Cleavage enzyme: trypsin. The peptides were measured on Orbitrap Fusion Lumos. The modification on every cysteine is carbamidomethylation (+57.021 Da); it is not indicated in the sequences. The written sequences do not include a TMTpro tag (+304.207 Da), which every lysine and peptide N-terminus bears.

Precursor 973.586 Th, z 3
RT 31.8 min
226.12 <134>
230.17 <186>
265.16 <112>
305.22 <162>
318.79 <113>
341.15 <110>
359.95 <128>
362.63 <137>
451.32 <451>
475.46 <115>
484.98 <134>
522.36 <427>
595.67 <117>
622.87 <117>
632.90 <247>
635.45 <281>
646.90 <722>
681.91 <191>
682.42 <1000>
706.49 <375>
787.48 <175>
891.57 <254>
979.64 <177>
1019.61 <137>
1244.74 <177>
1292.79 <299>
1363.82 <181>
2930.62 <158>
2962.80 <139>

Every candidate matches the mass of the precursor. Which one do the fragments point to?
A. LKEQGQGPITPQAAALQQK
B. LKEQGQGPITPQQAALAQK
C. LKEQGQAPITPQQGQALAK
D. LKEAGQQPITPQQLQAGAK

C; LKEQGQAPITPQQGQALAK. Matching b and y ions: 5 for A, 4 for B, 14 for C and 10 for D.

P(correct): 99%
Assigned peaks:
ion	m/z
PQ internal	226.12
cleaved tag	305.22
y1	451.32
y2	522.36
y9 2+	622.87
y3	635.45
b6 2+	646.90
b7 2+	682.42
y4	706.49
b9 2+	787.48
y6	891.57
b3	979.64
y7	1019.61
y9	1244.74
b6	1292.79
b7	1363.82